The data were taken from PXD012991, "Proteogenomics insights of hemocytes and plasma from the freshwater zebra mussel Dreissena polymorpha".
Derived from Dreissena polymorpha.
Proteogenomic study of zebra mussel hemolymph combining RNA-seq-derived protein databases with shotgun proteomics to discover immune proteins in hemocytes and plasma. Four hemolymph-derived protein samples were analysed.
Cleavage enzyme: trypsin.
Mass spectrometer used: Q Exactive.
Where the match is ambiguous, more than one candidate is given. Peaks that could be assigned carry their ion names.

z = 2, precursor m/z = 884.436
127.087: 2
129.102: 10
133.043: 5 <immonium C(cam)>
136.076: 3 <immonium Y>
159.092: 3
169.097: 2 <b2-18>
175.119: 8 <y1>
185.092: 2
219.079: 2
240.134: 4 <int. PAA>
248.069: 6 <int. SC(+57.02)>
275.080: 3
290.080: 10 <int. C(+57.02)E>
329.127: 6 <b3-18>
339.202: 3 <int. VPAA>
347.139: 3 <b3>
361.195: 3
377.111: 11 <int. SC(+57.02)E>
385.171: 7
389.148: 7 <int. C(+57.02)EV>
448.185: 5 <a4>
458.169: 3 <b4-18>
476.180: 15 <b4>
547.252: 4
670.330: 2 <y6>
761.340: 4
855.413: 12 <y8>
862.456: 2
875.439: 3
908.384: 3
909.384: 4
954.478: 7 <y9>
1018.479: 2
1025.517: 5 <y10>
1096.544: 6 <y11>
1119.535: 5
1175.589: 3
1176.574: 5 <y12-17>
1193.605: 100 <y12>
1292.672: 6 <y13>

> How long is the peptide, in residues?
Peptide length = 17 residues.

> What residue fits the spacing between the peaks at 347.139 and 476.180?
The spacing comes out at 129.041. That corresponds to glutamate (E), residue mass 129.043.

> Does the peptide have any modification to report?
Yes, the peptide carries carbamidomethylation on C3.

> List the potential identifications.
VSC(+57.02)EVPAAVANGFYAGR 0.90

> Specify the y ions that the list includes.
y1, y6, y8, y9, y10, y11, y12 and y13.

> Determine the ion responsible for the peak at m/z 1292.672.
The ion observed at m/z 1292.672 is y13. It represents the last 13 residues (VPAAVANGFYAGR), charge 1+.

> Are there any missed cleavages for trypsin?
Missed cleavages: none.